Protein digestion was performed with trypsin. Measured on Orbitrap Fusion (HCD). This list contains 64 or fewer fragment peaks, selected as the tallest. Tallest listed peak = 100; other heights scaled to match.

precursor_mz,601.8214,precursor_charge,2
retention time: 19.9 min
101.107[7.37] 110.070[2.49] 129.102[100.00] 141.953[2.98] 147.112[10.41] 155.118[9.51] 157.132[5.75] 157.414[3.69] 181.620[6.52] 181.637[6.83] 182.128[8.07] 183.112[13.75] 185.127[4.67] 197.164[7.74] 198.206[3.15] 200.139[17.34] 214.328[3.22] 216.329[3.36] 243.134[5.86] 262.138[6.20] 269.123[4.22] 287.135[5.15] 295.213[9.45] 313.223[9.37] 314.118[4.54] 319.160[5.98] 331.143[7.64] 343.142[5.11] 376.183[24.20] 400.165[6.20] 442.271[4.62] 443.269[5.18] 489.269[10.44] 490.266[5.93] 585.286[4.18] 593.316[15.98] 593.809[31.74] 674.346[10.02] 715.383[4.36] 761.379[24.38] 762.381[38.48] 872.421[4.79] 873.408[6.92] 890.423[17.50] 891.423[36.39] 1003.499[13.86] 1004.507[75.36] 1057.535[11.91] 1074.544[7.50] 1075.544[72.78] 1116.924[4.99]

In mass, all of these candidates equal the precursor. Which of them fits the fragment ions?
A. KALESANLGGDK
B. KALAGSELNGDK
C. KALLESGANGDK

Best fit: A
Looking at matched b and y ions, we get 13 for A, 8 for B and 8 for C.

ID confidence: 99%
Peak identities: {"101.11": "a1+", "129.10": "y1-H2O+", "147.11": "y1+", "182.13": "b2-H2O+", "183.11": "b2-NH3+", "200.14": "b2+", "262.14": "y2+", "295.21": "b3-H2O+", "313.22": "b3+", "319.16": "y3+", "376.18": "y4+", "442.27": "b4+", "489.27": "y5+", "593.32": "parent-NH3++", "674.35": "y7+", "761.38": "y8+", "872.42": "y9-H2O+", "873.41": "y9-NH3+", "890.42": "y9+", "1003.50": "y10+", "1074.54": "y11+"}